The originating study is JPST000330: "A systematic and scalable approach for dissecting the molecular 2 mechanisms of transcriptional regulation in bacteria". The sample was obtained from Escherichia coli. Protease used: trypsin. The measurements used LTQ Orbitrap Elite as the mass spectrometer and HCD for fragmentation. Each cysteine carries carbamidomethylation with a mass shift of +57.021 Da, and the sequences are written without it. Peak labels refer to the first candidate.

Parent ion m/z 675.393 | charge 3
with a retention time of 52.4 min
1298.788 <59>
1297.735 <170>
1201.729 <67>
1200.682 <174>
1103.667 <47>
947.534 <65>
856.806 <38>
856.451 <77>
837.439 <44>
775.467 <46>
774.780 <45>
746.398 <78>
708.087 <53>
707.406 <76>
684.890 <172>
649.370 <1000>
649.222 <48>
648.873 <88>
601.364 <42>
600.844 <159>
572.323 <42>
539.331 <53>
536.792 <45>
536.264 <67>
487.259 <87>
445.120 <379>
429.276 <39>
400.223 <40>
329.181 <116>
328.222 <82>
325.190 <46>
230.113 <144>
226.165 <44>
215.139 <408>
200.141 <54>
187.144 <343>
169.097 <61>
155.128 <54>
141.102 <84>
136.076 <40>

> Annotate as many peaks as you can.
[(155.13, "y_1"), (226.17, "y_2"), (539.33, "y_5"), (775.47, "y_7"), (947.53, "y_9"), (1200.68, "y_12"), (600.84, "y_12^2"), (1297.74, "y_13"), (649.37, "y_13^2"), (684.89, "y_14^2"), (215.14, "b_2"), (328.22, "b_3"), (429.28, "b_4"), (187.14, "a_2"), (141.10, "int(AP-CO)"), (169.10, "int(AP)"), (230.11, "int(TQ)"), (329.18, "int(TQV)")]

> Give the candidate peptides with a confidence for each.
TLLTQVAPPGVTAHVVDVAK[Label:13C(6)15N(2)] 0.99

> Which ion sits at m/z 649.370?
The peak at m/z 649.370 comes from y_13^2, that is, the last 13 residues (PPGVTAHVVDVAK), charge 2+.

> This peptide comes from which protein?
PTS system mannose-specific EIIAB component (manX, P69799), residues 206 to 225.

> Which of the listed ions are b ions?
b2, b3 and b4.